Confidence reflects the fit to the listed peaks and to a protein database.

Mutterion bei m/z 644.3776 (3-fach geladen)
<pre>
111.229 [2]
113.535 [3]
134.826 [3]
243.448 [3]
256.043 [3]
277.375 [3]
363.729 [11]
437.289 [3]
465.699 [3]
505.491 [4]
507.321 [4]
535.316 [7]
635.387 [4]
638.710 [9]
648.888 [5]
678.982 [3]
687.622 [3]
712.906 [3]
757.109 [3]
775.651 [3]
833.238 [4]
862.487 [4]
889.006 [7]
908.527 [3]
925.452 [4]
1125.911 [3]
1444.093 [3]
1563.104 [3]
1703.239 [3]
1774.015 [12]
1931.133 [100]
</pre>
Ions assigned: 507.32 is y2, 635.39 is y3, 862.49 is y5, 363.73 is b4 2+, 535.32 is b7 2+, 648.89 is b9 2+, 712.91 is b10 2+, 638.71 is precursor-NH3 3+, 1931.13 is precursor
First choice: RK(tmt)PDTIEVQQMK(tmt), probability 50%; else something else, probability 50%

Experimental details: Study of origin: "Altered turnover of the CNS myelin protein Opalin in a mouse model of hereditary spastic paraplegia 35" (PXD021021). Sample origin: Mus musculus. The sample: material: brain myelin; mixed conditions: wild type and FA2H knockout at 6, 13 and 17 months. The peptides come from proteins digested with trypsin. Source instrument: LTQ Orbitrap Velos. The software merged each recognised isotope cluster into one peak at charge 1.